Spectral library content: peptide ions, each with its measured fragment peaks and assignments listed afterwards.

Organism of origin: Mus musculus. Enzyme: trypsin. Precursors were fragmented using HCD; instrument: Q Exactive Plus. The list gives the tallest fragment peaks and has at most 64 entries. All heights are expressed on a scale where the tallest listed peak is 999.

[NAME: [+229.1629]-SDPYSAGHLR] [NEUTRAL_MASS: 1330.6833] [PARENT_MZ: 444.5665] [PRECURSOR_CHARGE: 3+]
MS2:
[100.112,27];
[110.071,281] "Imm-H";
[119.049,40];
[136.075,922] "Imm-Y";
[158.092,25] "y1-NH3";
[159.076,27] "int. SA";
[167.092,43] "int. GH-CO";
[173.149,40];
[175.118,219] "y1";
[175.156,27];
[176.159,43];
[188.159,26];
[195.087,106] "int. GH";
[213.134,87] "y3^2";
[223.155,25] "int. HL-CO";
[230.169,396] "intact tag";
[233.128,44];
[241.644,71] "y4^2";
[247.196,25];
[248.180,101];
[251.149,39] "int. HL";
[262.207,63];
[266.124,73] "int. AGH";
[271.175,28] "y2-NH3";
[277.163,47] "y5^2";
[288.202,93] "y2";
[301.206,31];
[302.238,28];
[308.171,37] "int. GHL";
[317.201,108] "b1";
[320.679,30] "y6^2";
[325.161,64];
[334.228,30];
[353.156,76] "int. SAGH";
[359.027,23];
[360.243,54];
[376.274,73];
[400.274,34];
[408.234,29] "y3-NH3";
[411.259,46];
[414.217,52] "b2-H2O";
[416.233,23];
[425.260,51] "y3";
[426.290,58];
[431.225,36];
[432.228,999] "b2";
[438.244,26];
[439.773,23];
[441.301,56];
[465.255,27] "y4-NH3";
[466.236,27];
[473.327,22];
[482.282,220] "y4";
[485.289,36];
[487.306,46];
[529.280,354] "b3";
[553.319,182] "y5";
[622.339,28] "y6-H2O";
[623.323,34] "y6-NH3";
[640.350,370] "y6";
[664.349,69] "a4";
[692.342,85] "b4";
[761.364,53] "b5-H2O";
[803.412,38] "y7"
$$$$
Confidence: very high, 99%